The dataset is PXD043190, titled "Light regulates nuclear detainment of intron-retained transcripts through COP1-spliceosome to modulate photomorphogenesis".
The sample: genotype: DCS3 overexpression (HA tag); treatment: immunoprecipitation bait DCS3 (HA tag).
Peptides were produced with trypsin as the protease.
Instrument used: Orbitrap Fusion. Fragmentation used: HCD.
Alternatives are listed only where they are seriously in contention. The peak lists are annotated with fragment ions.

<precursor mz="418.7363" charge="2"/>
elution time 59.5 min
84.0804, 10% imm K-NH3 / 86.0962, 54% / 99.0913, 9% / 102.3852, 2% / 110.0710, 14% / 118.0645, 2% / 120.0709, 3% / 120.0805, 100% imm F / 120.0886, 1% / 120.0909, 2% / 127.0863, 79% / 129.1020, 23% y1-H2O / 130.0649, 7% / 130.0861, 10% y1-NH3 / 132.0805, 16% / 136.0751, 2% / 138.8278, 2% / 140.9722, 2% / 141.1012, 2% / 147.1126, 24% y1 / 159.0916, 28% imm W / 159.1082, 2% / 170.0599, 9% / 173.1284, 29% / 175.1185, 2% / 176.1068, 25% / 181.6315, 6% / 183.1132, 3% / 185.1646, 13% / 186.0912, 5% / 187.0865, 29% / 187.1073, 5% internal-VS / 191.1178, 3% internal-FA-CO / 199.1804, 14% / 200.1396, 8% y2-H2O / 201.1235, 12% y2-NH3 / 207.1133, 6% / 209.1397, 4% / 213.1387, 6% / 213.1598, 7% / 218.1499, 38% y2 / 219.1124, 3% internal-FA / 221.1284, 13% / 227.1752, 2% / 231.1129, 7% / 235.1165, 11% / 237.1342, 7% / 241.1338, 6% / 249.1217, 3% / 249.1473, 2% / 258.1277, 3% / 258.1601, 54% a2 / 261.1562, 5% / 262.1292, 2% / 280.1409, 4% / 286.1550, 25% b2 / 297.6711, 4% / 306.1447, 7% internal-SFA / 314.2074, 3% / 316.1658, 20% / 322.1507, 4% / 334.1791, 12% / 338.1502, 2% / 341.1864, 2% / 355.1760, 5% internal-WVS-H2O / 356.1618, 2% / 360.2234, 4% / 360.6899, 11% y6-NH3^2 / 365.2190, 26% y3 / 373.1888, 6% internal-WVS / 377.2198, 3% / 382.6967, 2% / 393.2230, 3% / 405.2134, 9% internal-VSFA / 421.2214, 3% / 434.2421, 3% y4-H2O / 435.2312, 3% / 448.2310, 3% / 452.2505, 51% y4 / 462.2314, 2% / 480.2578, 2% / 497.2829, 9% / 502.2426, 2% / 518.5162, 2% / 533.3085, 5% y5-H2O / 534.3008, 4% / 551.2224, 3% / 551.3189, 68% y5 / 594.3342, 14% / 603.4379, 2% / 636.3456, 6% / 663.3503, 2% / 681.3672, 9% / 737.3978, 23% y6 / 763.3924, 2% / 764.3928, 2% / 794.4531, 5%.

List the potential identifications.
VWVSFAK
Confidence: 99%

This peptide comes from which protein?
Cell cycle control crn (Crooked neck) protein-like (Q8GTX9), residues 561 to 567; the same sequence is also encoded elsewhere (other genes: 5).

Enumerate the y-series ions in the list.
y1, y2, y3, y4, y5 and y6.